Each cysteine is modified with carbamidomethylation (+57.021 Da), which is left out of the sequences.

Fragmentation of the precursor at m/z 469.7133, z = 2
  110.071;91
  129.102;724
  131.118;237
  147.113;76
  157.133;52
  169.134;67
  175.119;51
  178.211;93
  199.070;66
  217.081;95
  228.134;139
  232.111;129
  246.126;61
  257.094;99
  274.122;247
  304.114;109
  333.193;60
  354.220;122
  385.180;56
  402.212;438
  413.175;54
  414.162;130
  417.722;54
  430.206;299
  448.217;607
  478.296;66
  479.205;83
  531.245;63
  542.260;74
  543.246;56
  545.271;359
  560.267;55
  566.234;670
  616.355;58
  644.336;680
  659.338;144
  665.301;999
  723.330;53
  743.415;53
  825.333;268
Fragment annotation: y_1 (175.119) | y_4 (479.205) | y_5 (566.234) | y_6 (665.301) | y_7 (825.333) | y_7++ (413.175) | b_2 (274.122) | a_2 (246.126)
Proposed peptide: LCVSGSCR
Confidence in the match: 0.99
Modifications: only the fixed ones; Molecular formula: C35H63N13O13S2; Precursor mass error: +1.1 ppm; Explained intensity: 31%; Cleavages seen: 5 of 7; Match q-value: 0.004

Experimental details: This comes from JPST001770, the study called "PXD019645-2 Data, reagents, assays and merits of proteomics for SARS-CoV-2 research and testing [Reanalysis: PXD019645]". Peptides were generated by digestion with trypsin. Run on Orbitrap Fusion Lumos.